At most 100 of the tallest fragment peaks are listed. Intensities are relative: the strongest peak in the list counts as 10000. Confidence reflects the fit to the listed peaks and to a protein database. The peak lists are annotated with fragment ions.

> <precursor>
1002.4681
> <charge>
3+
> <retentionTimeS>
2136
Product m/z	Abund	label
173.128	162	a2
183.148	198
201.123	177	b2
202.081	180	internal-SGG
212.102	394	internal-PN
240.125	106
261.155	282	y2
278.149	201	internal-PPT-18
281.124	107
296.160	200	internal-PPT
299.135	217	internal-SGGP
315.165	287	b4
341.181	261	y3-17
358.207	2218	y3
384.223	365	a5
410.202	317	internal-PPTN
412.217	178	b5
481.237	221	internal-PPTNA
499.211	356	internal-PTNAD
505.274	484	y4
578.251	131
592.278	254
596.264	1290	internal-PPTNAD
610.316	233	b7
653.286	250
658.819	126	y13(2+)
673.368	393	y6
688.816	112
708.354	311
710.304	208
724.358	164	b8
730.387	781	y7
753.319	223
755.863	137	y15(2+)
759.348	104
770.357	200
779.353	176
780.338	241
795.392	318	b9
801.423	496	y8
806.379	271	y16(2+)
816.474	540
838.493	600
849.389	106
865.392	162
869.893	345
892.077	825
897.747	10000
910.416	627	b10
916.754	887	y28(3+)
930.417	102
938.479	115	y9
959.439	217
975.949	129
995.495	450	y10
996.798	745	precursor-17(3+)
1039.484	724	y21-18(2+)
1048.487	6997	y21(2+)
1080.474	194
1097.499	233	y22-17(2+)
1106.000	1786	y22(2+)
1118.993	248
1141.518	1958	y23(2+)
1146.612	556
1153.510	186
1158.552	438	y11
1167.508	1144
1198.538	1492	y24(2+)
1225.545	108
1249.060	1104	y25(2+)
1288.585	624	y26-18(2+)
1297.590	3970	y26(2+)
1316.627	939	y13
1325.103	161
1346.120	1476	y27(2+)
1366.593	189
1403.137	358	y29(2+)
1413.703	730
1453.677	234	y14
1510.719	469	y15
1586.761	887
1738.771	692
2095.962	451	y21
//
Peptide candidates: {"ISGGPPTNADPAMGQTGHGTYGHAGPAFPNK": 0.99}
Molecular formula: C130H193N39O42S
Calculated mass: 3004.3886 Da
Error: -2.0 ppm
Share of listed intensity explained: 64%

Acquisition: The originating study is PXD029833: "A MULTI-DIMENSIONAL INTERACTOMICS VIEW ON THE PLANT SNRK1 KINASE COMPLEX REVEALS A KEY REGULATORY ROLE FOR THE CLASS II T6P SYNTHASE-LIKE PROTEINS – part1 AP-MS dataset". Source organism: Arabidopsis thaliana. Digestion protease: trypsin.